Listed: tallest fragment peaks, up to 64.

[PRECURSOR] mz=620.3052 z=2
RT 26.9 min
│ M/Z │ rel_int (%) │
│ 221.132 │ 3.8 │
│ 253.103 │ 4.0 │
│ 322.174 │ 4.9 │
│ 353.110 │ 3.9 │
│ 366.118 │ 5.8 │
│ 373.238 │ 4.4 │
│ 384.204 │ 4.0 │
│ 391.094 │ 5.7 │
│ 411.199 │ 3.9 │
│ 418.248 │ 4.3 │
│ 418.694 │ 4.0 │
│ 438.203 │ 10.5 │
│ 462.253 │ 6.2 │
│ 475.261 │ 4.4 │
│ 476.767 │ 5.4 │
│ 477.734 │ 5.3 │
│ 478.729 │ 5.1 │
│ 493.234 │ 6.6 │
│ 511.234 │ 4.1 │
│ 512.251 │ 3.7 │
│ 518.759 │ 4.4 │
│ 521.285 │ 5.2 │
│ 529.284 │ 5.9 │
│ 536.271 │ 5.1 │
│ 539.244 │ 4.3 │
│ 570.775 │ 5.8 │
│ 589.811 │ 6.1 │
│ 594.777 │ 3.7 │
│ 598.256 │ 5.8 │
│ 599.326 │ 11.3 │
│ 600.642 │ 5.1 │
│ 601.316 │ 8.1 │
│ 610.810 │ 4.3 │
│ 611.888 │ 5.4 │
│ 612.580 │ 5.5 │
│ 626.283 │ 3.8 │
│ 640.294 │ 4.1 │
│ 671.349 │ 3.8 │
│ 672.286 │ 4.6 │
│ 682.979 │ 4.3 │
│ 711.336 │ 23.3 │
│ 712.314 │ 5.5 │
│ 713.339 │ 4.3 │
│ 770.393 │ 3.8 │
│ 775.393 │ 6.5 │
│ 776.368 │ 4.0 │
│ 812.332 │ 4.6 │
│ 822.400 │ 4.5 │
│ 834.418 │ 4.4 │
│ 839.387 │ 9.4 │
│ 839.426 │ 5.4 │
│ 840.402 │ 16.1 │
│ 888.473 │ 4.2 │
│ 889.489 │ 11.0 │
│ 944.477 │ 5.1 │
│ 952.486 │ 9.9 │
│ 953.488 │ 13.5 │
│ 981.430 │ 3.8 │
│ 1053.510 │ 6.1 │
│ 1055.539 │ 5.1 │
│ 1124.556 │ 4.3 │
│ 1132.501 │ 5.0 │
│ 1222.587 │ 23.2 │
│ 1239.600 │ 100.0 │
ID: WTLQATTM[+15.9949]SGK
Probability correct: 99%
Elemental formula: C53H86N14O18S | Error: -0.5 ppm | Intensity explained: 40% | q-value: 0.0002 | Observed mass: 1238.596 Da | Order not fixed by the main ion series: M8-K11
Explained peaks: 438.20 is y4, 539.24 is y5, 640.29 is y6, 711.34 is y7, 839.39 is y8, 952.49 is y9, 1053.51 is y10, 529.28 is b4, 775.39 is y8-64, 411.20 is y8-18^2, 888.47 is y9-64, 518.76 is y10-17^2, 512.25 is b4-17, 1239.60 is p

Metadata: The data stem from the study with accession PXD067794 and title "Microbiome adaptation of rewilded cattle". Derived from Bos taurus. Sample conditions: material: feces; setting: rewilded free-ranging herd, forest and coastal foraging; extract: microbial cell protein, in-gel tryptic digest. Protein cleavage by trypsin. Tandem mass spectra were obtained on timsTOF Pro.